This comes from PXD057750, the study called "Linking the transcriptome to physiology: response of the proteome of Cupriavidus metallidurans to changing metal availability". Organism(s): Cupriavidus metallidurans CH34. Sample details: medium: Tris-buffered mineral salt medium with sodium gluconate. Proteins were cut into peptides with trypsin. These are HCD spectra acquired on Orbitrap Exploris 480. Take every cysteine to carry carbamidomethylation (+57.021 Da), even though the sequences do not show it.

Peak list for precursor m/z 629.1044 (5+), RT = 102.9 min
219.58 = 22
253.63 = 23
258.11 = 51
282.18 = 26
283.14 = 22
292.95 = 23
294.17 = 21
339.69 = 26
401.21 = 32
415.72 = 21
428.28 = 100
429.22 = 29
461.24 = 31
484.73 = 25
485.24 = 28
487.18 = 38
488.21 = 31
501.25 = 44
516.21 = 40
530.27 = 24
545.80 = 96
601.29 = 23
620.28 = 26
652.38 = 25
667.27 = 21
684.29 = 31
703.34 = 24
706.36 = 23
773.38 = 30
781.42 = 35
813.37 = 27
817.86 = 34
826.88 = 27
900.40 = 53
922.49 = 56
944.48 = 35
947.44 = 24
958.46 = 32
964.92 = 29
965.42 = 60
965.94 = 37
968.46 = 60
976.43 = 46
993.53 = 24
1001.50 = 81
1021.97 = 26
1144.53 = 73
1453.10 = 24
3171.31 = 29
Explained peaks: y4 428.28 | y6 652.38 | y7 781.42 | y8 944.48 | y9 1001.50 | y9^2+ 501.25 | b2 294.17 | b4^2+ 253.63 | b6 706.36 | b8 968.46 | b8^2+ 484.73 | b13^2+ 826.88 | b14^2+ 900.40 | b15^2+ 964.92 | b13-H2O^2+ 817.86 | int PAI 282.18 | b15^2+ iso1 965.42
Leading candidate: HRPDSIFDYKYDDFELVGYESHPAIK
Confidence: probable, 90%
Molecular formula: C145H205N35O44; Precursor mass error: -0.7 ppm; Bond coverage: 12 of 25; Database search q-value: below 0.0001; Source protein: Thymidylate synthase (thyA, Q1LK81); Protein positions: 234-259; Taxon: Cupriavidus metallidurans; Observed mass: 3140.486 Da; Order not shown by the fragments: H1-R2, P3-D4, S5-I6, F7-D8, Y9-D13, L16-V17, S21-H22, P23-K26